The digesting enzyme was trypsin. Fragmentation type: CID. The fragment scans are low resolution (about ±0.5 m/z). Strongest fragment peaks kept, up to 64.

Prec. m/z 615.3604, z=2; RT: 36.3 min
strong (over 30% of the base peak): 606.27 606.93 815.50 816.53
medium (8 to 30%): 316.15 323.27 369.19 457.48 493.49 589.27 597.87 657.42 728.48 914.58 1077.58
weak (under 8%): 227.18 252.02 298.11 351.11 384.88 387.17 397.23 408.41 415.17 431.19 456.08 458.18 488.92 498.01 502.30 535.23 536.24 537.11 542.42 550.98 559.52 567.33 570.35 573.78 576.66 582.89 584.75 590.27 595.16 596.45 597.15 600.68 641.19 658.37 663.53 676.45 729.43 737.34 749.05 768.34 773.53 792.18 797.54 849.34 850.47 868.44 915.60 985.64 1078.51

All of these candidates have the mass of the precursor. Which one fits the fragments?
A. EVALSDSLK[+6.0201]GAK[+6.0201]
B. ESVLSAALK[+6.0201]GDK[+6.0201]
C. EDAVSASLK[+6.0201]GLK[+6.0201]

C (EDAVSASLK[+6.0201]GLK[+6.0201]). How many b and y ions match? 4 for A, 6 for B and 16 for C.

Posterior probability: 0.99
Ions assigned:
y8 815.50
parent-H2O++ 606.27
y8 iso1 816.53
y10++ 493.49
y7 728.48
y6 657.42
y3 323.27
y9 914.58
b3 316.15
y4 457.48
b11 1077.58
a4 387.17
y5 570.35
y8-H2O 797.54
y7 iso1 729.43
b3-H2O 298.11
b4-H2O 397.23
y10 985.64
y9 iso1 915.60
y6 iso1 658.37
b11 iso1 1078.51
b4 415.17
b5 502.30